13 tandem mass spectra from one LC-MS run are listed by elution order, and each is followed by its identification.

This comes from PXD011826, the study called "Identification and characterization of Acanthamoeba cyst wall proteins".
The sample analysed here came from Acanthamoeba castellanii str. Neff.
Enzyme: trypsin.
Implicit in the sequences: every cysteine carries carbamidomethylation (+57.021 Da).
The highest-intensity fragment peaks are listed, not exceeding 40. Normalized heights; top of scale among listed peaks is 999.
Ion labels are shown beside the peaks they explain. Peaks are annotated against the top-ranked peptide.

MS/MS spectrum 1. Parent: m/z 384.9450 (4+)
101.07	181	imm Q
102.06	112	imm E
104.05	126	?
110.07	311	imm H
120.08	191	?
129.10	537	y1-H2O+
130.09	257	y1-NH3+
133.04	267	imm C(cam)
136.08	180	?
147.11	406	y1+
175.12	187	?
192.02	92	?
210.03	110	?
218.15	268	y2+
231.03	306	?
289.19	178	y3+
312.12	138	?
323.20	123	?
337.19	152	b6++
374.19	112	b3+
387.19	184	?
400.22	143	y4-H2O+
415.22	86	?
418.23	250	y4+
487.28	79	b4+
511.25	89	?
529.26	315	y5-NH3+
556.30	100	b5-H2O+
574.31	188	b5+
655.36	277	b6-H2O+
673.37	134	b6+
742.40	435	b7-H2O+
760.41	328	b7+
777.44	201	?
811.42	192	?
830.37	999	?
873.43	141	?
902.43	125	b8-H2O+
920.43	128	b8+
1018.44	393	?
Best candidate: VHHLSVSCAQEAAK, firm
Elemental formula: C64H105N21O21S | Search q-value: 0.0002 | Neutral mass: 1535.751 Da

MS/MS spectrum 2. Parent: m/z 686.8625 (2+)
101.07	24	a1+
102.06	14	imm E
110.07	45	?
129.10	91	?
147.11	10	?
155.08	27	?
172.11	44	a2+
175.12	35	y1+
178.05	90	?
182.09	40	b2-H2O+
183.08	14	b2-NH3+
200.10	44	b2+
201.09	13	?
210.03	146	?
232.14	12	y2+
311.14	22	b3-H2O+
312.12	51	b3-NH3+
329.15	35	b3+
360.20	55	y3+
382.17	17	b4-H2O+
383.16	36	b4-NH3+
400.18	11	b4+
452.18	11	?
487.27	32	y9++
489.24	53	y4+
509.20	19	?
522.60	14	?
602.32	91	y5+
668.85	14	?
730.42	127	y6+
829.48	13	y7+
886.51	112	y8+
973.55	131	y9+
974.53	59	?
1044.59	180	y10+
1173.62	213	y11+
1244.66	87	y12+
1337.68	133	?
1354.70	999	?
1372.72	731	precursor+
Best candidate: QAEASGVKLEQGR, firm
Elemental formula: C56H97N19O21 | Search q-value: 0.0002 | Neutral mass: 1371.710 Da

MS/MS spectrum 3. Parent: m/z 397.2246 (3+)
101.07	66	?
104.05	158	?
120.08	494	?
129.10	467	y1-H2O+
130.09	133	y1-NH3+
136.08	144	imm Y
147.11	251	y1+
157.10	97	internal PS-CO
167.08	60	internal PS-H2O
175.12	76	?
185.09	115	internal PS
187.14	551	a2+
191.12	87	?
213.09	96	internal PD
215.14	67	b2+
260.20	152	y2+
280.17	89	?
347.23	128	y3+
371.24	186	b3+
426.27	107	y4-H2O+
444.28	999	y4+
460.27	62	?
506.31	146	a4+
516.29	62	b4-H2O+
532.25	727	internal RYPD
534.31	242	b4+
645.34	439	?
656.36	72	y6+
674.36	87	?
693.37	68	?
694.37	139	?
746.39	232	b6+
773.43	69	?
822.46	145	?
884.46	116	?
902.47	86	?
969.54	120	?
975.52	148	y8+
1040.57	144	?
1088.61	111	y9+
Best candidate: TIRYPDPSIK, firm
Elemental formula: C54H88N14O16 | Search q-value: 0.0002 | Neutral mass: 1188.652 Da

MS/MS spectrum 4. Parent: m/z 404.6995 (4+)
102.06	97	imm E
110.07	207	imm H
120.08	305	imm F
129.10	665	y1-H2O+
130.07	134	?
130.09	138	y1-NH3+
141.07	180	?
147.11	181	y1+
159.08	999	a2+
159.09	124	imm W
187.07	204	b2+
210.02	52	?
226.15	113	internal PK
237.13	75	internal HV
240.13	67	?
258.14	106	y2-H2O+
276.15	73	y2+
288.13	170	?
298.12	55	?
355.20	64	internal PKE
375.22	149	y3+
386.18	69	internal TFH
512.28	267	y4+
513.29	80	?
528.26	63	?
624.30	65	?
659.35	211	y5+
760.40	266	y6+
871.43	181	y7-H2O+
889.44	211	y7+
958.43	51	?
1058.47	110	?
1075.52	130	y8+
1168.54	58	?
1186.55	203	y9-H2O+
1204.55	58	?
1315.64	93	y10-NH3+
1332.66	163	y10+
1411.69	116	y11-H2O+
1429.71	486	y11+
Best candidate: DAPKEWETFHVEK, firm
Elemental formula: C74H106N18O23 | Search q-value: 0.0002 | Neutral mass: 1614.769 Da

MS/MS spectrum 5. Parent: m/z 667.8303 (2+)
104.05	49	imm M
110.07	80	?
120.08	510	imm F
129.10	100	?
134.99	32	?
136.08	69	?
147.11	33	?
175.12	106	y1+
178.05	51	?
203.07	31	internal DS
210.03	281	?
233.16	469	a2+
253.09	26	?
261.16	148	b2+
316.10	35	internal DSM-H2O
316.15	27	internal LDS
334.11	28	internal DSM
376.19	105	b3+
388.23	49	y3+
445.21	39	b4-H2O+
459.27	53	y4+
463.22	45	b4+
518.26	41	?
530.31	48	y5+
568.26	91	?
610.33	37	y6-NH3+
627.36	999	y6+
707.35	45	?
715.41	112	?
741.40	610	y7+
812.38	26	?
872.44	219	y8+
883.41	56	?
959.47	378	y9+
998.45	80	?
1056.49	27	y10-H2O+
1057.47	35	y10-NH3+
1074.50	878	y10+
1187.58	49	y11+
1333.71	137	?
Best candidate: FLDSMNPAANVR, firm
Elemental formula: C57H91N17O18S | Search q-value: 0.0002 | Neutral mass: 1333.646 Da

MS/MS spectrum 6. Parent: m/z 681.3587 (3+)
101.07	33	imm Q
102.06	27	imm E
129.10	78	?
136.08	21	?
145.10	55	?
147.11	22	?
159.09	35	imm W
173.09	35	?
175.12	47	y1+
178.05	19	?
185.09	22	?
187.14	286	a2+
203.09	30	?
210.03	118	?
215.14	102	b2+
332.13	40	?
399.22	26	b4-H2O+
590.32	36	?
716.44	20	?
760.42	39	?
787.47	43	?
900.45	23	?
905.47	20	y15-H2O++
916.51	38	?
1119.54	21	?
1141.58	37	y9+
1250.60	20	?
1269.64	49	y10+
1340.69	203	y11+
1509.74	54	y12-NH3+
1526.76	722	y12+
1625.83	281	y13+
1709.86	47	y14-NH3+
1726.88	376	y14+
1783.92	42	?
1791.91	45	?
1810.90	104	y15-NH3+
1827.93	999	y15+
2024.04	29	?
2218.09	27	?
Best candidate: TLTTVWAQHLSAECLRR, firm
Elemental formula: C88H144N28O26S | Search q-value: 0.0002 | Neutral mass: 2041.054 Da

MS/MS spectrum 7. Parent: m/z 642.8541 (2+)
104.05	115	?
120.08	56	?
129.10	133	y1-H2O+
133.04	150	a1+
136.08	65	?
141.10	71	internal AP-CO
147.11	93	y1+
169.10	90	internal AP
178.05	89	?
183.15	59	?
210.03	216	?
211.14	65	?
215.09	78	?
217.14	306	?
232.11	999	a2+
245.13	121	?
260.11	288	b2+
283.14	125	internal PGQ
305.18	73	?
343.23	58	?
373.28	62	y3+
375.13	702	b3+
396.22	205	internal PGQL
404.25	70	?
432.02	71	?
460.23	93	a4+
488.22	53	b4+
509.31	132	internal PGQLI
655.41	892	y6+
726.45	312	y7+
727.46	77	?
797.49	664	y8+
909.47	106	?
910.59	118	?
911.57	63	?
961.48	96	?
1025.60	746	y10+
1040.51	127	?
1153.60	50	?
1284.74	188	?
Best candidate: CVDIAAPGQLIK, firm
Elemental formula: C56H97N15O17S | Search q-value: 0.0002 | Neutral mass: 1283.694 Da

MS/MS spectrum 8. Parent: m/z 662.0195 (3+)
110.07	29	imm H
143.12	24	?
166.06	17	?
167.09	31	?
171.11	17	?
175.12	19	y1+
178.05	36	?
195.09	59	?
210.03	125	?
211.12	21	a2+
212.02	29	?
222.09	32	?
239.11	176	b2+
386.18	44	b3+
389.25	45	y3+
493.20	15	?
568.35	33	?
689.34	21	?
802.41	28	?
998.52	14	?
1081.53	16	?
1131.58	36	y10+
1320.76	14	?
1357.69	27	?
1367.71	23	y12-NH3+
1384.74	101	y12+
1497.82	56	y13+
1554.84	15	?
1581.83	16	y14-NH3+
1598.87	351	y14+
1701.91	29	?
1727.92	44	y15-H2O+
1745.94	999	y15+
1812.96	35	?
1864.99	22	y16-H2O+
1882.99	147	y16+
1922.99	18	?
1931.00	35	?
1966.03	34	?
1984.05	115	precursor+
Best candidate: THFTLPRPLMTNADLTR, firm
Elemental formula: C87H142N26O25S | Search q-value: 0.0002 | Neutral mass: 1983.037 Da

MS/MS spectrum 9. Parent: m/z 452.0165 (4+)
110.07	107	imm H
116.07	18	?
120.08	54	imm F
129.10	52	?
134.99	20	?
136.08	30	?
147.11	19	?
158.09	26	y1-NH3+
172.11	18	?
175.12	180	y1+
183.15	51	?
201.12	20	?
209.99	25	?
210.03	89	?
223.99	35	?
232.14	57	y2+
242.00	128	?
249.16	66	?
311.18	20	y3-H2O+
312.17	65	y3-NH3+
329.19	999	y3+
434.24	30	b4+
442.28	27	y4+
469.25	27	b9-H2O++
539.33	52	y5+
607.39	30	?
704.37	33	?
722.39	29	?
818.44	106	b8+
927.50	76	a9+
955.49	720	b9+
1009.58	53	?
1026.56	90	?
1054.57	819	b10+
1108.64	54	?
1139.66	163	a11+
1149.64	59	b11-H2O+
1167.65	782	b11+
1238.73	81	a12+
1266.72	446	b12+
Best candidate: ASFKDGVLHVLVPLPGR, firm
Elemental formula: C84H137N23O21 | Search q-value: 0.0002 | Neutral mass: 1804.037 Da

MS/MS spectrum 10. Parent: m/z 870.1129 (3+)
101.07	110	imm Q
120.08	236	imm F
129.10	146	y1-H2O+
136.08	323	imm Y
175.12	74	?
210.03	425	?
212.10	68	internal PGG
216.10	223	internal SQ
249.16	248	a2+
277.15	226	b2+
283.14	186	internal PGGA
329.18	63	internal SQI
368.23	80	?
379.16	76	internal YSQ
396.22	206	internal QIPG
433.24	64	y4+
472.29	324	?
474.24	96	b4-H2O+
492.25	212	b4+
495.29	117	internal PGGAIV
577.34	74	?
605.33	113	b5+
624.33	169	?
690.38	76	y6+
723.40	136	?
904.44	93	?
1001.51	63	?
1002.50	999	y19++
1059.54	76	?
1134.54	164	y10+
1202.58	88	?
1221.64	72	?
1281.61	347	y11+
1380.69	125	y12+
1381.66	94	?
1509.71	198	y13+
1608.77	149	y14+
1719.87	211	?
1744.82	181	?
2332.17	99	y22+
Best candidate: IYSQIPGGAIVEVFMPTDEKGQTK, good
Elemental formula: C117H186N28O37S | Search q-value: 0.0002 | Neutral mass: 2607.317 Da

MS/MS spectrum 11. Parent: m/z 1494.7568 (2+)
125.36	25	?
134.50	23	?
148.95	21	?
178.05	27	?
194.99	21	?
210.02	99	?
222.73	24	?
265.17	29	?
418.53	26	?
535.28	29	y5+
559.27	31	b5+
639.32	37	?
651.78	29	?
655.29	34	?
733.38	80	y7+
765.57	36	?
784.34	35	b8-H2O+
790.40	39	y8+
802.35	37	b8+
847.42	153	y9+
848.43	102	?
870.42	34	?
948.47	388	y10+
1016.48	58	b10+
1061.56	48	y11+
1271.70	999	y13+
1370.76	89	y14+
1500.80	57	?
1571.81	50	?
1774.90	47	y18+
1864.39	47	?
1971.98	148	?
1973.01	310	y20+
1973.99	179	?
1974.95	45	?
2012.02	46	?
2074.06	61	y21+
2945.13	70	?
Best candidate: LMGWAGADITPTGFAEVPLLTGGPTTTTGR, good
Elemental formula: C133H210N34O42S | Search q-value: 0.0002 | Neutral mass: 2987.499 Da

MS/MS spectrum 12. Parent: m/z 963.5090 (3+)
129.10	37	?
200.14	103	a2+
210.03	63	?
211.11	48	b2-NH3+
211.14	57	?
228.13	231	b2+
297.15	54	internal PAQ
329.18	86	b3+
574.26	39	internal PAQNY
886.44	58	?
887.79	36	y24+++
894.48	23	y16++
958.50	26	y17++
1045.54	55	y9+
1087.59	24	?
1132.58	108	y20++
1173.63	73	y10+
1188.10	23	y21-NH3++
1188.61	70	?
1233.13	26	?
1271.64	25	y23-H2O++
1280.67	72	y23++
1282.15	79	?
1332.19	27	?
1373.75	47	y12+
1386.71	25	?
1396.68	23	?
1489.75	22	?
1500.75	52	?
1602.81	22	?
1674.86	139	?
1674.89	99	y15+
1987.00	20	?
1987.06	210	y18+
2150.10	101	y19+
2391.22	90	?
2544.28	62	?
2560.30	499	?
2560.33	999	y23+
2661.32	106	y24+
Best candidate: NLTPAQNYAQISVDTVKETVELVEAR, good
Elemental formula: C125H206N34O44 | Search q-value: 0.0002 | Neutral mass: 2887.505 Da

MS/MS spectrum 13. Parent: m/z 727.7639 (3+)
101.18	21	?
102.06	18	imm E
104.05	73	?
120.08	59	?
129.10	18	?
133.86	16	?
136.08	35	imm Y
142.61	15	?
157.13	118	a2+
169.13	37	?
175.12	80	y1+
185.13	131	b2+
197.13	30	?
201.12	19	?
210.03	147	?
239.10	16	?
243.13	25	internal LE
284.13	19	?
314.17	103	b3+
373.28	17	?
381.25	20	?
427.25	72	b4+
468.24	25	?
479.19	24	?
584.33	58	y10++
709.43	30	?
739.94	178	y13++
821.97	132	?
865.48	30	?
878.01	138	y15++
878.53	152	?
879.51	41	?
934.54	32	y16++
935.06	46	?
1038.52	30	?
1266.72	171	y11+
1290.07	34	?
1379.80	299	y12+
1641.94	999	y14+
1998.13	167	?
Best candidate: ALELIYVLVNAENVRPLVR, firm
Elemental formula: C100H169N27O27 | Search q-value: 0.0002 | Neutral mass: 2180.270 Da